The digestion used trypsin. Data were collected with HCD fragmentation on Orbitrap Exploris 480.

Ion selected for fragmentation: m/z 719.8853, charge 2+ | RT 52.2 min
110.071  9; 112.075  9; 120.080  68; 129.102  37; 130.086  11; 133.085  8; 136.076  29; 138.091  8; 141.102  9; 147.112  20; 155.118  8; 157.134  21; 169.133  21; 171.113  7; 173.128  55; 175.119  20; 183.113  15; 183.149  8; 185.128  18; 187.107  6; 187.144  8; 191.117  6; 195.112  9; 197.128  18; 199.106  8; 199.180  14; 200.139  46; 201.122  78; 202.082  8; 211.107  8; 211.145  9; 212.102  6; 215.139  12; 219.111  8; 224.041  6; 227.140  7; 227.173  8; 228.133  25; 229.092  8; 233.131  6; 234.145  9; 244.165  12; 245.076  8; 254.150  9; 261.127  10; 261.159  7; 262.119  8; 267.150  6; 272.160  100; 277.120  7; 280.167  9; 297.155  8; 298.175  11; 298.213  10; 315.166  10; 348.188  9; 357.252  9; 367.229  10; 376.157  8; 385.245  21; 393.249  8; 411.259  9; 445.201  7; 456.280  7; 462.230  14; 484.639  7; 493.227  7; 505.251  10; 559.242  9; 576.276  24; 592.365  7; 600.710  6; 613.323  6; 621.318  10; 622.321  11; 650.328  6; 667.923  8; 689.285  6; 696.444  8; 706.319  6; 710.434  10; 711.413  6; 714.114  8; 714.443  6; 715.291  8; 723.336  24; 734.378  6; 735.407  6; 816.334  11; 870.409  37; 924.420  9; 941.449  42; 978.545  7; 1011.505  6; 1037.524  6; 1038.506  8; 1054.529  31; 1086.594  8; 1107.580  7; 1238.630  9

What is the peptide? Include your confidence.
- SLAILAFFNNNSK | confident

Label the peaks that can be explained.
147.112  y1 +K
234.145  y2 +S
348.188  y3 +N
462.230  y4 +N
576.276  y5 +N
723.336  y6 +F
870.409  y7 +F
941.449  y8 +A
1054.529  y9 +L
1238.630  y11 +AI
201.122  b2 +SL
272.160  b3 +A
385.245  b4 +I
129.102  y1-H2O
130.086  y1-NH3
445.201  y4-NH3
559.242  y5-NH3
706.319  y6-NH3
924.420  y8-NH3
183.113  b2-H2O
254.150  b3-H2O
367.229  b4-H2O
173.128  a2
244.165  a3
357.252  a4
157.134  internal LA-CO
185.128  internal LA
191.117  internal AF-CO
199.180  internal IL-CO
202.082  internal NS
219.111  internal AF
227.173  internal IL
229.092  internal NN
262.119  internal FN
298.213  internal LAI
120.080  imm. F

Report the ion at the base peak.
m/z 272.160 is identified as b3, representing the first 3 residues (SLA), charge 1+.

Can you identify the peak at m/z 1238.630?
The ion y11 gives the peak at m/z 1238.630; it corresponds to the last 11 residues (AILAFFNNNSK), charge 1+.

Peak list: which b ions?
b2, b3 and b4.